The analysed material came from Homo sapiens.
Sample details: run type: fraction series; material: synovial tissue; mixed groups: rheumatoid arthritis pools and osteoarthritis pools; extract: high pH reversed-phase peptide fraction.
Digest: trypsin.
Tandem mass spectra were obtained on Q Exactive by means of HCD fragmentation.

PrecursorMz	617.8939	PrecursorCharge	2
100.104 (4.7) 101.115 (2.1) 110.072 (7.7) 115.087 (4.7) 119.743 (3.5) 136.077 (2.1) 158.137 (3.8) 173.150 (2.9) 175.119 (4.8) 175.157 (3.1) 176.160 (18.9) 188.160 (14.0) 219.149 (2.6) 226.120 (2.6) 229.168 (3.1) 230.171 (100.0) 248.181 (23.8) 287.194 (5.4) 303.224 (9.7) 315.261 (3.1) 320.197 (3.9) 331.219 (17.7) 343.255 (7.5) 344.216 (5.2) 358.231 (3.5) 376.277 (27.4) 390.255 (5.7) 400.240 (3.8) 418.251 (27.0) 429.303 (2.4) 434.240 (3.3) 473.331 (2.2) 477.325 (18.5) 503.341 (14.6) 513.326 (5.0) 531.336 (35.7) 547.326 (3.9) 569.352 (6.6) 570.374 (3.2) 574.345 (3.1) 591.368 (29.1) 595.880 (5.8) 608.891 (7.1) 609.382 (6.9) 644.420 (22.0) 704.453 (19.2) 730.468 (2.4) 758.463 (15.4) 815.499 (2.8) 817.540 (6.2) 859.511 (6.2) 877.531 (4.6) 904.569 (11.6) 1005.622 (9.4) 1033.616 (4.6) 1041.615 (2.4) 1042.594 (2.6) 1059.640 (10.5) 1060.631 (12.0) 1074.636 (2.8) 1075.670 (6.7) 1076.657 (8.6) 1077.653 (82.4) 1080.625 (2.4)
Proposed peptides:
1. [TMT6plex]-TSLINTK[TMT6plex] - confident, 99%
Elemental formula: C49[13C]8H101N11[15N]2O16; Precursor error: +2.8 ppm; Matched intensity: 57%; Bonds covered: 6 of 6; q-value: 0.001; Cleavage: one end was not made by the enzyme; Residues the ladder does not order: none
What each peak is: 230.17 [whole tag]; 531.34 [b3]; 591.37 [y3]; 376.28 [y1]; 418.25 [b2]; 644.42 [b4]; 704.45 [y4]; 477.33 [y2]; 331.22 [b1]; 758.46 [b5]; 503.34 [a3]; 904.57 [y6]; 303.22 [a1]; 608.89 [precursor-H2O^2+]; 609.38 [precursor-NH3^2+]; 817.54 [y5]; 859.51 [b6]; 390.26 [a2]; 344.22 [y4-NH3^2+]; 513.33 [b3-H2O]; 400.24 [b2-H2O]; 574.35 [y3-NH3]; 730.47 [a5]